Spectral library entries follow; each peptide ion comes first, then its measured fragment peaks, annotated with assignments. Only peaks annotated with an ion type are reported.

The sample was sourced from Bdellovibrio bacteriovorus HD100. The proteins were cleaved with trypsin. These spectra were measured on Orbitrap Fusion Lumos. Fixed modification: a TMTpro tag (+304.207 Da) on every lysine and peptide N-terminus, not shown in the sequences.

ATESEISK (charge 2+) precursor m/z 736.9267
822.416[100] <b5>,538.352[94] <y2>
935.500[77] <b6>,376.252[67] <b1>
1097.600[53] <y7>,606.342[52] <b3>
651.438[52] <y3>,451.320[50] <y1>
727.921[46] <precursor-18^2+>,867.511[43] <y5>
305.214[39] <tag ion>,1022.533[35] <b7>
693.372[27] <b4>,996.558[26] <y6>
477.300[22] <b2>,780.477[21] <y4>
348.256[19] <a1>,794.421[14] <a5>
804.405[12] <b5-18>,578.348[10] <a3>
1004.527[8] <b7-18>,907.504[7] <a6>
449.305[7] <a2>,520.342[4] <y2-18>
762.470[4] <y4-18>,994.539[3] <a7>
665.379[3] <a4>
Assignment confidence: 99%

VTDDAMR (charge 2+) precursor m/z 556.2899
377.196[100] <y3>,492.223[59] <y4>
735.383[54] <b4>,175.119[34] <y1>
806.420[30] <b5>,620.357[17] <b3>
404.282[15] <b1>,289.132[11] <y2-17>
708.294[8] <y6>,376.285[7] <a1>
403.145[7] <internal-TDDA>,360.169[6] <y3-17>
505.330[5] <b2>,305.214[4] <tag ion>
607.250[4] <y5>,691.271[4] <y6-17>
332.109[4] <internal-TDD>,547.286[4] <precursor-18^2+>
306.160[3] <y2>,475.195[2] <y4-17>
788.407[2] <b5-18>,203.084[2] <internal-AM>
474.214[2] <y4-18>,717.374[2] <b4-18>
Assignment confidence: 99%

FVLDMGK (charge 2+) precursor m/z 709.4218
779.462[100] <b4>,452.281[97] <b1>
639.382[73] <y3>,551.352[69] <b2>
867.494[59] <y5>,754.408[47] <y4>
305.214[41] <tag ion>,664.432[39] <b3>
508.340[39] <y2>,451.318[36] <y1>
424.288[30] <a1>,966.562[27] <y6>
910.501[26] <b5>,523.356[17] <a2>
636.439[12] <a3>
Assignment confidence: 99%

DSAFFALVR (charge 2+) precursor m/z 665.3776
910.511[100] <y8>,175.118[77] <y1>
725.378[76] <b4>,420.242[50] <b1>
943.480[47] <b6>,578.306[41] <b3>
872.444[28] <b5>,257.160[23] <y2-17>
274.186[16] <y2>,1056.564[11] <b7>
458.305[9] <y4>
Assignment confidence: 99%

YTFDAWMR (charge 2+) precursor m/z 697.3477
563.275[100] <y4>,831.418[38] <b4>
902.457[25] <b5>,175.119[21] <y1>
468.277[11] <b1>,289.132[10] <y2-17>
926.414[8] <y7>,1088.532[8] <b6>
364.149[7] <internal-TFD>,475.212[6] <y3-17>
569.324[6] <b2>,305.213[5] <tag ion>
258.123[5] <internal-AW>,435.186[4] <internal-TFDA>
825.363[4] <y6>,546.248[4] <y4-17>
1060.537[4] <a6>,440.283[4] <a1>
678.300[3] <y5>,492.238[3] <y3>
874.460[3] <a5>,716.396[3] <b3>
306.160[3] <y2>,688.340[3] <precursor-18^2+>
661.269[3] <y5-17>,318.127[2] <internal-WM>
Assignment confidence: 99%

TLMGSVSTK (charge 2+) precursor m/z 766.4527
305.214[100] <tag ion>,406.261[44] <b1>
451.318[41] <y1>,882.518[37] <y6>
519.345[35] <b2>,794.440[32] <b5>
639.397[31] <y3>,893.503[30] <b6>
650.385[28] <b3>,1013.557[27] <y7>
757.449[19] <precursor-18^2+>,552.366[16] <y2>
980.539[15] <b7>,707.409[15] <b4>
1126.635[13] <y8>,875.498[12] <b6-18>
622.392[10] <a3>,1081.588[9] <b8>
Assignment confidence: 99%